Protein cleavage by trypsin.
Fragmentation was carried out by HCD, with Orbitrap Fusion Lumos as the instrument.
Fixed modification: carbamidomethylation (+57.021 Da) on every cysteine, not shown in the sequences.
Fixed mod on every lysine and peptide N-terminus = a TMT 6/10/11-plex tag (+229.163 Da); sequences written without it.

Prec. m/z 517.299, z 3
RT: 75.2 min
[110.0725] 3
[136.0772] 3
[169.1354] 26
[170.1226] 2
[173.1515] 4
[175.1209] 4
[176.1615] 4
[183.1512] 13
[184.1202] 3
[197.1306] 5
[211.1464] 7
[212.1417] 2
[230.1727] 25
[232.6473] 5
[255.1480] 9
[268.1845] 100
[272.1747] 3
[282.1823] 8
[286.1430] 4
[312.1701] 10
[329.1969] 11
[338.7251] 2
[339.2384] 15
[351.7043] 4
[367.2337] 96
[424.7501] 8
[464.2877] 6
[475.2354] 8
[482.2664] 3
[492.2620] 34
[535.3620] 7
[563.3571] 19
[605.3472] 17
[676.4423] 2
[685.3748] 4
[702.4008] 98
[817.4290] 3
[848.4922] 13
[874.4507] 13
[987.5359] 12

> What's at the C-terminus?
Arginine, written R.

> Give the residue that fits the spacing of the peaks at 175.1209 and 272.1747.
Taking the difference yields 97.0538, in agreement with proline (P), residue mass 97.0528.

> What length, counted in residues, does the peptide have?
Length: 12 residues.

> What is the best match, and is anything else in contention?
{"HPVLGDPLYGPR": "99%"}

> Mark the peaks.
- H immonium, 110.07
- Y immonium, 136.08
- PV-CO internal, 169.14
- y(1)+, 175.12
- PL-CO internal, 183.15
- b(1)++, 184.12
- PV internal, 197.13
- PL internal, 211.15
- intact tag, 230.17
- b(2)++, 232.65
- y(2)-NH3+, 255.15
- y(2)+, 272.17
- b(3)++, 282.18
- LGD internal, 286.14
- y(3)-NH3+, 312.17
- y(3)+, 329.20
- b(4)++, 338.73
- a(1)+, 339.24
- y(6)++, 351.70
- b(1)+, 367.23
- b(6)++, 424.75
- b(2)+, 464.29
- y(4)-NH3+, 475.24
- PVLGD internal, 482.27
- y(4)+, 492.26
- a(3)+, 535.36
- b(3)+, 563.36
- y(5)+, 605.35
- b(4)+, 676.44
- y(6)-NH3+, 685.37
- y(6)+, 702.40
- y(7)+, 817.43
- b(6)+, 848.49
- y(8)+, 874.45
- y(9)+, 987.54

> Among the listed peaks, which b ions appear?
b1, b2, b3, b4 and b6.

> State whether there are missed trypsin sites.
No missed sites.

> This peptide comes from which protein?
Pseudouridine synthase (Dhaf_4022, B8FT16), residues 273 to 284.